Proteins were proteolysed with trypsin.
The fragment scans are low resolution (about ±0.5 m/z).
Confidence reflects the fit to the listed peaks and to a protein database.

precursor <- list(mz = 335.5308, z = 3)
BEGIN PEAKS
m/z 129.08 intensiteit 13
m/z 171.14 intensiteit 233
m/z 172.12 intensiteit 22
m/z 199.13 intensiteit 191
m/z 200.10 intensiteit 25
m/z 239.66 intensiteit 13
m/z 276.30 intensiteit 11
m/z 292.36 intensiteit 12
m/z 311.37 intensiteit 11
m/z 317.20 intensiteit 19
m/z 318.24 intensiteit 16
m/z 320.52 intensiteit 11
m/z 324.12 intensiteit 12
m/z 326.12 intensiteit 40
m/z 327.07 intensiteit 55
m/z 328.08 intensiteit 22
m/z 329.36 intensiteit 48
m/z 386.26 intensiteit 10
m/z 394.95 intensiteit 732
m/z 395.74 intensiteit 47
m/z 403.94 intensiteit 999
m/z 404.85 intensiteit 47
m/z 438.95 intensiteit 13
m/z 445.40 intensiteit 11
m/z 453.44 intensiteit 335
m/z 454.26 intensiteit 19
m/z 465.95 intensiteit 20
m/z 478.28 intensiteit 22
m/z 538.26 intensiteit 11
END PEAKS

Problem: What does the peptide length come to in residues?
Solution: Its length is 9 residues.

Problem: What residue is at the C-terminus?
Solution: Lysine [K].

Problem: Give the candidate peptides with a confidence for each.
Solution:
#1 VVEAKPFSK | secure, 99%

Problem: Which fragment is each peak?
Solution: 478.28 [y4], 403.94 [y7++], 453.44 [y8++], 199.13 [b2], 394.95 [y7-H2O++], 171.14 [a2]

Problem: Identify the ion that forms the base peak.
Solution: The annotation at m/z 403.94 is y7++, which stands for the last 7 residues (EAKPFSK), charge 2+.

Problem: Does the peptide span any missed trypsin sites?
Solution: Zero.

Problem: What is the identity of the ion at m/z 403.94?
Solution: What appears at m/z 403.94 is y7++, namely the last 7 residues (EAKPFSK), charge 2+.